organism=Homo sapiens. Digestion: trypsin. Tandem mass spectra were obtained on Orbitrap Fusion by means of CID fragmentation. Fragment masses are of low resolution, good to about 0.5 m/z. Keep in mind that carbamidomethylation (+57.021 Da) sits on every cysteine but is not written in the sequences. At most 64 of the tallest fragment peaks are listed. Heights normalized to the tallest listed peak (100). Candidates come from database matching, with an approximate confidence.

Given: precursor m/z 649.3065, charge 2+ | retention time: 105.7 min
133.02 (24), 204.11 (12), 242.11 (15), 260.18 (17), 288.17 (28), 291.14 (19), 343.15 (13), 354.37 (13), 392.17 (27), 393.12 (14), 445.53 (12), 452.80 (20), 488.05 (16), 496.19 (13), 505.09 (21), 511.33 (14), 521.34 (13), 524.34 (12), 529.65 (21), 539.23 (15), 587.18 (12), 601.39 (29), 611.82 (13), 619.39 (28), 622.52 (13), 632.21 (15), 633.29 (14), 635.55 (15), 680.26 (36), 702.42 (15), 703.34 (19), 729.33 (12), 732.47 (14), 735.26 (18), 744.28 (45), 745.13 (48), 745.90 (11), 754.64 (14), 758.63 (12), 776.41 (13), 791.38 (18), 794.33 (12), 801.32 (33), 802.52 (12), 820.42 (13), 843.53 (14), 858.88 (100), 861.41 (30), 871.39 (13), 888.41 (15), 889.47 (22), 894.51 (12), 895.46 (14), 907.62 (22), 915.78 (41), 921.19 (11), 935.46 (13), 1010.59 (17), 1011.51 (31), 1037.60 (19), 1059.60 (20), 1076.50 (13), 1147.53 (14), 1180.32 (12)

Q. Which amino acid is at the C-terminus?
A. Asparagine, N.

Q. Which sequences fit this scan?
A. WTPSFSSITSAN 99%

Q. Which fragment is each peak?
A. 133.02 (y(1)), 204.11 (y(2)), 260.18 (a(2)), 288.17 (b(2)), 291.14 (y(3)), 392.17 (y(4)), 505.09 (y(5)), 601.39 (b(5)-H2O), 619.39 (b(5)), 888.41 (b(8)-H2O), 895.46 (y(9)-H2O), 1010.59 (y(10)), 1076.50 (b(10)-H2O), 1147.53 (b(11)-H2O)

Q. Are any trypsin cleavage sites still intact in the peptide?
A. No site was missed.

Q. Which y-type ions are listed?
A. y1, y2, y3, y4, y5 and y10.

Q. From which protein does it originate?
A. Mediator of RNA polymerase II transcription subunit 1 (MED1, Q15648), residues 284 to 295.

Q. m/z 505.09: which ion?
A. The m/z 505.09 peak is y(5), meaning the last 5 residues (ITSAN), charge 1+.